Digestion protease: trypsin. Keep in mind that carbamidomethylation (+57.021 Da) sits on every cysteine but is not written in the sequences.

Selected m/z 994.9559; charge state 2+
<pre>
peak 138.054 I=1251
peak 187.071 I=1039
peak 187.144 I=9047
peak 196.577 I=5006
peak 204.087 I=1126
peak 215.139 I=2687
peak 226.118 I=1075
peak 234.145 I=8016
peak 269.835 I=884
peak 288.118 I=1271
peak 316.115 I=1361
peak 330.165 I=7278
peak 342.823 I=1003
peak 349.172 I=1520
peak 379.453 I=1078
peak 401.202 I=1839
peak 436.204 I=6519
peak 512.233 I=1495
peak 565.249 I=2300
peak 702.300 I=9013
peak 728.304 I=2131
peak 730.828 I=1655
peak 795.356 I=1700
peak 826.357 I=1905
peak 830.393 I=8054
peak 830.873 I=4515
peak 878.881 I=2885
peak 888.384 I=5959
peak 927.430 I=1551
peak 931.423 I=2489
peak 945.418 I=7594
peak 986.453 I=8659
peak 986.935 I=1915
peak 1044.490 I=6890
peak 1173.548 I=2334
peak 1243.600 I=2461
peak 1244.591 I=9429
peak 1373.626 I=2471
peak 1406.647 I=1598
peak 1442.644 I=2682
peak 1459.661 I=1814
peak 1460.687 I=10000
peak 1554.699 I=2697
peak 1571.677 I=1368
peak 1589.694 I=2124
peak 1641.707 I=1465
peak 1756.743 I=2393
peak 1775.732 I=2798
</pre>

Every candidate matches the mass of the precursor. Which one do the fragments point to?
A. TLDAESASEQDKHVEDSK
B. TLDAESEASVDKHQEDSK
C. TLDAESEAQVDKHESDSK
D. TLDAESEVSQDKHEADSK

TLDAESEAQVDKHESDSK, option C. Matched b and y fragment ions: 7 for A, 9 for B, 13 for C and 8 for D.

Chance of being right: 0.99
Labelled peaks: 187.071 = int(DA), 187.144 = a2+, 215.139 = b2+, 234.145 = y2+, 288.118 = int(AES), 316.115 = int(DAE), 330.165 = b3+, 349.172 = y3+, 401.202 = b4+, 436.204 = y4+, 512.233 = b5-H2O+, 565.249 = y5+, 702.300 = y6+, 728.304 = b7-H2O+, 830.393 = y7+, 878.881 = y16-H2O++, 927.430 = y8-H2O+, 945.418 = b9+, 986.453 = parent-NH3++, 1044.490 = b10+, 1243.600 = y11+, 1406.647 = b13-H2O+, 1442.644 = y13-NH3+, 1459.661 = y13+, 1571.677 = y14-NH3+, 1641.707 = y15-H2O+, 1756.743 = y16-H2O+